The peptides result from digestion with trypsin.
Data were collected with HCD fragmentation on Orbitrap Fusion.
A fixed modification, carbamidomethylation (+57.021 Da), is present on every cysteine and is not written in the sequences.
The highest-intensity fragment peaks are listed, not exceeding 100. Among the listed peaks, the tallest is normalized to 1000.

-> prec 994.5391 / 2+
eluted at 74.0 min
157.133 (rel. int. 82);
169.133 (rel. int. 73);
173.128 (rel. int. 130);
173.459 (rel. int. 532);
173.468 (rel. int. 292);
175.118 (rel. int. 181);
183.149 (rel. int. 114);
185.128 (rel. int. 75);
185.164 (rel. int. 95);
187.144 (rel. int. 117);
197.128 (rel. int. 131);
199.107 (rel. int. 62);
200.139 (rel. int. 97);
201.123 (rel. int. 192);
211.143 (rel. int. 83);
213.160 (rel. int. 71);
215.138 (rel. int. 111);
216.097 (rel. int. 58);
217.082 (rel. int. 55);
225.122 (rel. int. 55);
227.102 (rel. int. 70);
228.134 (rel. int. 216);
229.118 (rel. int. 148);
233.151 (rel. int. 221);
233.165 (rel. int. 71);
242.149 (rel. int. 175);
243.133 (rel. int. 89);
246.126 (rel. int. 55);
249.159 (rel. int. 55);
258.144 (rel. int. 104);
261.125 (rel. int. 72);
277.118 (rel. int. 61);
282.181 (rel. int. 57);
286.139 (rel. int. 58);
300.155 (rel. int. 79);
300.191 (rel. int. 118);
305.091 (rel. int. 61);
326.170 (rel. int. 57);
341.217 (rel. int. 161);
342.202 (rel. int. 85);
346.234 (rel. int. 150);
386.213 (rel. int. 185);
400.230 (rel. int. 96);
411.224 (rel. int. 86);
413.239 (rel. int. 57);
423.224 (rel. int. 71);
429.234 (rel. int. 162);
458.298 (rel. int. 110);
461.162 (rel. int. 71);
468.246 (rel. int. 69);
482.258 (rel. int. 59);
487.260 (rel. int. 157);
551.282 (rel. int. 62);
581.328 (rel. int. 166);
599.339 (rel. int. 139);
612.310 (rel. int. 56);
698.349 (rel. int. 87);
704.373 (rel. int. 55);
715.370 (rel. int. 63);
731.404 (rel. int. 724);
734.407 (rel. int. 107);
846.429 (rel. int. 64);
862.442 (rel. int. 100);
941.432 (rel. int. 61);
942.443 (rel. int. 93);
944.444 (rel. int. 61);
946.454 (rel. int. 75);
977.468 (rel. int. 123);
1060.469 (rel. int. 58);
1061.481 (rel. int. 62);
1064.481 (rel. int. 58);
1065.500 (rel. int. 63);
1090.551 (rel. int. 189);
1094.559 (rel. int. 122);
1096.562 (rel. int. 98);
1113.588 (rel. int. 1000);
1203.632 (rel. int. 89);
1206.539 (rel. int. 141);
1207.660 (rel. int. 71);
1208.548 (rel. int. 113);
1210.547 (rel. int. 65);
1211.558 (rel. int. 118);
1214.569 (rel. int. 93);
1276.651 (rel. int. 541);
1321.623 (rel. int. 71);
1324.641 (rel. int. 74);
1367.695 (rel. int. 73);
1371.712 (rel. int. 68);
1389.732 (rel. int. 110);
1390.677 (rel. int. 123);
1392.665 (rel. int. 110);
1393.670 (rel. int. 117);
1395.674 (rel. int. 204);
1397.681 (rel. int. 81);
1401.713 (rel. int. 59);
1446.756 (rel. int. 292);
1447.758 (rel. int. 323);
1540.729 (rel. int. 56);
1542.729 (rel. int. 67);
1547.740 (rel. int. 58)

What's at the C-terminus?
Arginine, written R.

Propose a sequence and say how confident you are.
SIVELGIYPAVDPLASTSR
Estimated probability: 99%
Also possible: none

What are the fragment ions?
175.118 [y1+ +R], 731.404 [y7+], 846.429 [y8+ +D], 1113.588 [y11+ +PAV], 1276.651 [y12+ +Y], 1389.732 [y13+ +I], 1446.756 [y14+ +G], 201.123 [b2+ +SI], 300.191 [b3+ +V], 429.234 [b4+ +E], 599.339 [b6+ +LG], 1096.562 [y11-NH3+], 1371.712 [y13-H2O+], 715.370 [y14-NH3++], 282.181 [b3-H2O+], 411.224 [b4-H2O+], 581.328 [b6-H2O+], 173.128 [a2+], 286.139 [internal AVD], 300.155 [internal ELG], 326.170 [internal DPL], 342.202 [internal IVE], 413.239 [internal ELGI], 1447.758 [y14+ isotope]

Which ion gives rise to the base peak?
m/z 1113.588 corresponds to y11+, i.e. the last 11 residues (PAVDPLASTSR), charge 1+.